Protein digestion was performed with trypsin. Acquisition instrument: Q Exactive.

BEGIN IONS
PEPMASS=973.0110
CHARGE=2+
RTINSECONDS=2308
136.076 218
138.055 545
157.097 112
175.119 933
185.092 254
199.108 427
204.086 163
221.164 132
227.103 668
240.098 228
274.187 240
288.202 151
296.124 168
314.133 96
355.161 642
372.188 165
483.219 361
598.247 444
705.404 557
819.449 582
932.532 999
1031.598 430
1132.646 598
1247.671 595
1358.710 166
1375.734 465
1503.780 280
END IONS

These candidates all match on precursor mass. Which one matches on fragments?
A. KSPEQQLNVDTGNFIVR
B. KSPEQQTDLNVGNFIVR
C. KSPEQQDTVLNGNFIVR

C, which is KSPEQQDTVLNGNFIVR. Match counts for b and y ions: 6 for A, 7 for B and 10 for C.

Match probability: 99%
Fragment ions: 175.12 [y1 +R] | 274.19 [y2 +V] | 705.40 [y6] | 819.45 [y7 +N] | 932.53 [y8 +L] | 1031.60 [y9 +V] | 1132.65 [y10 +T] | 1247.67 [y11 +D] | 1375.73 [y12 +Q] | 1503.78 [y13 +Q] | 1358.71 [y12-NH3] | 199.11 [b2-NH3] | 157.10 [internal SP-CO] | 185.09 [internal SP] | 227.10 [internal PE] | 296.12 [internal SPE-H2O] | 314.13 [internal SPE] | 355.16 [internal PEQ] | 483.22 [internal PEQQ] | 598.25 [internal PEQQD]